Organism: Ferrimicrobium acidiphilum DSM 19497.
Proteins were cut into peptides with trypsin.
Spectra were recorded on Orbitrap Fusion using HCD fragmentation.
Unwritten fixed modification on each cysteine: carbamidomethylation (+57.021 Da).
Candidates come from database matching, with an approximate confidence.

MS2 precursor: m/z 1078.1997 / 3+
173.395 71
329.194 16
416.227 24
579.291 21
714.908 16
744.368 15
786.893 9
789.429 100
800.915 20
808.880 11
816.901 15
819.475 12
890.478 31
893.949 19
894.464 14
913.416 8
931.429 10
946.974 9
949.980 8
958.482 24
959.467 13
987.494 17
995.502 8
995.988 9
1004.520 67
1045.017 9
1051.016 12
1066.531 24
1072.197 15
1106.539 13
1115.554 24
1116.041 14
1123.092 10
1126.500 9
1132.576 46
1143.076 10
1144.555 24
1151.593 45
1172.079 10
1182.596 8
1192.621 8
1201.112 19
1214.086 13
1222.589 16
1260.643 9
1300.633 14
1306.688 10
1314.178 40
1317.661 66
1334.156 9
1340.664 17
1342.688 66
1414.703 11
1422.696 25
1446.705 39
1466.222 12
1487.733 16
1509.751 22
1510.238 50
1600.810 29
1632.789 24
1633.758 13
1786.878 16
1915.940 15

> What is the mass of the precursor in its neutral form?
First m/z − 1.00728, then × 3: 3231.577 Da.

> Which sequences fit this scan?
{"LTSSCGPEVGRPVFLWEGQQNTPLYSGPR": "high"}

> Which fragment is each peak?
- 329.194: y3
- 416.227: y4
- 579.291: y5
- 744.368: b14++
- 789.429: y7
- 800.915: b15++
- 816.901: y14++
- 890.478: y8
- 893.949: b16++
- 913.416: b9-H2O
- 931.429: b9
- 946.974: y16++
- 958.482: b17++
- 987.494: y9-NH3
- 1004.520: y9
- 1045.017: y18++
- 1051.016: b19++
- 1072.197: precursor-H2O+++
- 1106.539: b20-NH3++
- 1115.554: y10-NH3
- 1123.092: y19++
- 1132.576: y10
- 1143.076: y20-NH3++
- 1144.555: b11
- 1151.593: y20++
- 1172.079: b21++
- 1192.621: y21-NH3++
- 1201.112: y21++
- 1214.086: b22-NH3++
- 1222.589: b22++
- 1260.643: y11
- 1300.633: y12-NH3
- 1314.178: y23++
- 1317.661: y12
- 1334.156: y24-NH3++
- 1340.664: b13
- 1342.688: y24++
- 1422.696: y25++
- 1446.705: y13
- 1466.222: y26++
- 1487.733: b14
- 1509.751: y27++
- 1600.810: b15
- 1632.789: y14
- 1786.878: b16
- 1915.940: b17

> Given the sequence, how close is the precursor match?
Since the calculated m/z is 1078.1997, the error works out to 0.0 ppm.

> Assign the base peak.
That peak, m/z 789.429, is y7: the last 7 residues (PLYSGPR), charge 1+.

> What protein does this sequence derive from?
Glycosyltransferase RgtA/B/C/D-like domain-containing protein (FEAC_29130, A0A0D8FQC8), residues 678 to 706.

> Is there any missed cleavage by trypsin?
No missed cleavages.